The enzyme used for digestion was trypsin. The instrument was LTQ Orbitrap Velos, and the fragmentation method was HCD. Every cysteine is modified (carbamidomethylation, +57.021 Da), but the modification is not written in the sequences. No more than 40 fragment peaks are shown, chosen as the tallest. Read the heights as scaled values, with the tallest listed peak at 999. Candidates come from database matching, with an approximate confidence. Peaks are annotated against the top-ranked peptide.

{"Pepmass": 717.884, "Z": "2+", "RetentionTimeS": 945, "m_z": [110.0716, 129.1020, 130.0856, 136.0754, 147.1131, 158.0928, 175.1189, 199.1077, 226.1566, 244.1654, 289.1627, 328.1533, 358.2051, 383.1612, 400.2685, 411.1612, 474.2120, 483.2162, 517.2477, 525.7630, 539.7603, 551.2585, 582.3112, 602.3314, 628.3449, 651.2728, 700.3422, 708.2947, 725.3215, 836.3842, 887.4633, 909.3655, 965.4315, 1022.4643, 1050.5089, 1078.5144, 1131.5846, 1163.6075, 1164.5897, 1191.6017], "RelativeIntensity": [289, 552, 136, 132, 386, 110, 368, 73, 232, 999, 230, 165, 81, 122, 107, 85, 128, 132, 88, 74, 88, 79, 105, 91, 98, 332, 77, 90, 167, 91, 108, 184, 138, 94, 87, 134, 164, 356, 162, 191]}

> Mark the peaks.
147.1131 y1+ +K | 244.1654 y2+ +P | 651.2728 b5+ | 708.2947 b6+ +G | 836.3842 b7+ +K | 965.4315 b8+ +E | 483.2162 b8++ | 1078.5144 b9+ +L | 539.7603 b9++ | 1191.6017 b10+ +L | 129.1020 y1-H2O+ | 130.0856 y1-NH3+ | 226.1566 y2-H2O+ | 474.2120 b8-H2O++ | 1163.6075 a10+ | 136.0754 immonium Y

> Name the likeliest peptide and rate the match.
{"YRDTDGKELLPK": "99%"}

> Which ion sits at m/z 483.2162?
The signal at m/z 483.2162 is annotated b8++: the first 8 residues (YRDTDGKE), charge 2+.

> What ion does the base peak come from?
mz=244.1654; ion=y2+; description=the last 2 residues (PK), charge 1+

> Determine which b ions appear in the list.
b5, b6, b7, b8, b9 and b10.

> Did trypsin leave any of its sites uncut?
2, located after R2 and K7.